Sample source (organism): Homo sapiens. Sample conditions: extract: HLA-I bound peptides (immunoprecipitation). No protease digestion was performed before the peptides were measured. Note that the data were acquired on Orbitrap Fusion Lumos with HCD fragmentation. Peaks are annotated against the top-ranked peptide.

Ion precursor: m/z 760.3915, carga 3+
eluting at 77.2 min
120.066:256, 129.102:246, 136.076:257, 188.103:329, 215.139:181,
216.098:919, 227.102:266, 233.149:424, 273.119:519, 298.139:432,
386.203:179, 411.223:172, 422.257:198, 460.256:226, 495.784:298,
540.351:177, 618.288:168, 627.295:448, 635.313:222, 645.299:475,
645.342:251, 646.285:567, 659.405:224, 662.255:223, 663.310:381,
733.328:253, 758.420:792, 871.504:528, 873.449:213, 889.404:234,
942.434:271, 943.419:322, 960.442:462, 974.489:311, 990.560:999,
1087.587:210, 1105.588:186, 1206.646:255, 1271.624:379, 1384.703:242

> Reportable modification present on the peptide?
No, none to report.

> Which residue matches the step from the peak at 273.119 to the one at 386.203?
A gap of 113.084 fits leucine or isoleucine (L/I), residue mass 113.084.

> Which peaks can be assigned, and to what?
120.066 [y1+] | 233.149 [y2+] | 659.405 [y6+] | 990.560 [y9+] | 495.784 [y9++] | 1105.588 [y10+] | 1206.646 [y11+] | 216.098 [b2+] | 273.119 [b3+] | 386.203 [b4+] | 663.310 [b7+] | 889.404 [b9+] | 960.442 [b10+] | 215.139 [y2-H2O+] | 1087.587 [y10-H2O+] | 645.299 [b7-H2O+] | 646.285 [b7-NH3+] | 942.434 [b10-H2O+] | 943.419 [b10-NH3+] | 188.103 [a2+] | 635.313 [a7+] | 227.102 [int. PE] | 298.139 [int. PEA] | 411.223 [int. PEAI] | 460.256 [int. PAYK] | 627.295 [int. PEAITD] | 136.076 [imm. Y]

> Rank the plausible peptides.
NTGLGGYPEAITDPAYKGQILT
Probability: 99%

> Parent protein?
Carbamoyl-phosphate synthase [ammonia], mitochondrial (CPS1, P31327), residues 74 to 95.